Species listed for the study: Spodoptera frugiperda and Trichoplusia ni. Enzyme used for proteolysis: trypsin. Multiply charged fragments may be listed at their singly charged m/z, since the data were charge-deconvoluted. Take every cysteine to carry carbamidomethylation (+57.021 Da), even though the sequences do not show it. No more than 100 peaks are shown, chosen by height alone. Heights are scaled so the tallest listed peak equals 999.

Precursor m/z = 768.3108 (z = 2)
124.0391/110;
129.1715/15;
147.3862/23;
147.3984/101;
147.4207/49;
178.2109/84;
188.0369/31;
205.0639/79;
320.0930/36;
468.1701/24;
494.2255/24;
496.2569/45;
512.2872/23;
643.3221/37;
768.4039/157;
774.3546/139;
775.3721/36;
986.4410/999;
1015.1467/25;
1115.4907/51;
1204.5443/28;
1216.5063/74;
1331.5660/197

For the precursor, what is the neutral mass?
By the relation M = (m/z − 1.00728) × 2, M is 1534.607 Da.

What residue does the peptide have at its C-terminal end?
It is arginine (R).

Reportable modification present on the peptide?
Yes. Modification list: oxidation on M2.

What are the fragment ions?
205.0639 (b(2)), 320.0930 (b(3)), 496.2569 (y(4)), 643.3221 (y(5)), 774.3546 (y(6)), 986.4410 (y(8)), 1115.4907 (y(9)), 1216.5063 (y(10)), 1331.5660 (y(11))

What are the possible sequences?
GM(+15.99)DTEPDMFYGTR 99%

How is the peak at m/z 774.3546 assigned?
m/z 774.3546 corresponds to y(6), i.e. the last 6 residues (MFYGTR), charge 1+.

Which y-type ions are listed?
y4, y5, y6, y8, y9, y10 and y11.

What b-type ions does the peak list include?
b2 and b3.

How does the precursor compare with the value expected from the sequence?
Expected m/z 768.3107; deviation +0.1 ppm.